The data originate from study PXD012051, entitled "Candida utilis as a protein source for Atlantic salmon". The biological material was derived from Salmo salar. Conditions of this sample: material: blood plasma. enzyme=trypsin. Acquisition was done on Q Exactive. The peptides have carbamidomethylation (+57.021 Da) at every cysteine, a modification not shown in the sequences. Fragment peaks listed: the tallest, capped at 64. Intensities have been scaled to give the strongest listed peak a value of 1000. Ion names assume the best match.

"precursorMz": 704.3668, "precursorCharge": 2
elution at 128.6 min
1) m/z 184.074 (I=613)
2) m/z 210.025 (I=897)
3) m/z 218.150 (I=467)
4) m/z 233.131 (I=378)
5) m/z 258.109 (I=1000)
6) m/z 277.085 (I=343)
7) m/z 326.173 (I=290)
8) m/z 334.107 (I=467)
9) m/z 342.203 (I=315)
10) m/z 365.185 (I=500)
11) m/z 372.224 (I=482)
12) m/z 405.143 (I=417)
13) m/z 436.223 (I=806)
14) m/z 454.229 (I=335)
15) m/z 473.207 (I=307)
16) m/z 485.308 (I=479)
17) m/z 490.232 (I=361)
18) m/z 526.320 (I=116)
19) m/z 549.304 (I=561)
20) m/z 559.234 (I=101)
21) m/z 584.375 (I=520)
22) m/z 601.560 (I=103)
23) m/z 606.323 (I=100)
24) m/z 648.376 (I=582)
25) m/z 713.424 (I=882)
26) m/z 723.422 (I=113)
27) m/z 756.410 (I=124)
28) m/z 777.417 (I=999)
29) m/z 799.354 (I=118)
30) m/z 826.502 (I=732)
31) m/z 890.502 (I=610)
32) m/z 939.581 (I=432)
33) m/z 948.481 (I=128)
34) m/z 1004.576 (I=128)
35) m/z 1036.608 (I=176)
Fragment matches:
- b3, 258.109
- y7, 777.417
- y7-CH4SO, 713.424
- y4, 436.223
- y8-CH4SO, 826.502
- y8, 890.502
- y6, 648.376
- y5, 549.304
- y6-CH4SO, 584.375
- y3, 365.185
- y4-CH4SO, 372.224
- y5-CH4SO, 485.308
- y2, 218.150
- int(GEM(ox)), 334.107
- y9-CH4SO, 939.581
- b4, 405.143
- b5-CH4SO, 454.229
- int(LEV), 342.203
Possible sequences:
1. AGEM(ox)LLEVLAM(ox)AK	very high
Monoisotopic mass: 1406.7149 Da | Precursor mass error: +2.9 ppm | Backbone bonds with an ion: 9 of 12 | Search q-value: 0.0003 | Source protein: Venom factor isoform X1 (LOC106592053, A0ABM3DZ83) | Location: 1007-1019 | Taxon: Salmo salar | Stretches of unproven order: A1-E3, A12-K13